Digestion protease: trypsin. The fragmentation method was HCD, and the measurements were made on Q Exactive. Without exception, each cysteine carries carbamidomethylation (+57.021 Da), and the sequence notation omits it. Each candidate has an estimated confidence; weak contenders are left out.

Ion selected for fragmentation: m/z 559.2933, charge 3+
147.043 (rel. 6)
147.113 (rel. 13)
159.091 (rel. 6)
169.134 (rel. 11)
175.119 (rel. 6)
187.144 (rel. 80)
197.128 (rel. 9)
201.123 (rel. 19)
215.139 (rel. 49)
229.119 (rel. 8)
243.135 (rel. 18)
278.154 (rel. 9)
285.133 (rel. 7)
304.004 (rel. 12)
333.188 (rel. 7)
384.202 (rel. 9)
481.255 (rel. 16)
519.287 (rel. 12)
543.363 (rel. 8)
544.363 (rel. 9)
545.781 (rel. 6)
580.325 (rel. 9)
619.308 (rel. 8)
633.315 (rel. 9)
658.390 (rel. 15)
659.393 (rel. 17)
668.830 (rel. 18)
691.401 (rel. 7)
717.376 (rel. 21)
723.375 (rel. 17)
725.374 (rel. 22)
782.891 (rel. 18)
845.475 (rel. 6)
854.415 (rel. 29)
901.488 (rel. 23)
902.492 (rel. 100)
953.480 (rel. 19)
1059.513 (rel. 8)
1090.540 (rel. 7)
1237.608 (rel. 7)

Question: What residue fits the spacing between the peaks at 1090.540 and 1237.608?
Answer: Delta = 147.068; match: phenylalanine (F) (residue mass 147.068).

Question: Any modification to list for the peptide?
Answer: No modifications to list.

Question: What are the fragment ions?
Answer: y1 at 175.119, y3 at 333.188, y5 at 519.287, y8 at 854.415, y10 at 1090.540, y10²⁺ at 545.781, y11 at 1237.608, y11²⁺ at 619.308, y13²⁺ at 717.376, b2 at 243.135, b6 at 723.375, b8 at 953.480, a2 at 215.139, int VFH at 384.202, int PVFH at 481.255, int PVFHV at 580.325

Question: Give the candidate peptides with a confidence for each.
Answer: IEPVFHVMGFSVTGR (99%)

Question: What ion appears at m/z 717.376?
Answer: The signal at m/z 717.376 corresponds to y13²⁺, namely the last 13 residues (PVFHVMGFSVTGR), charge 2+.

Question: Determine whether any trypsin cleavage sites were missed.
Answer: Zero.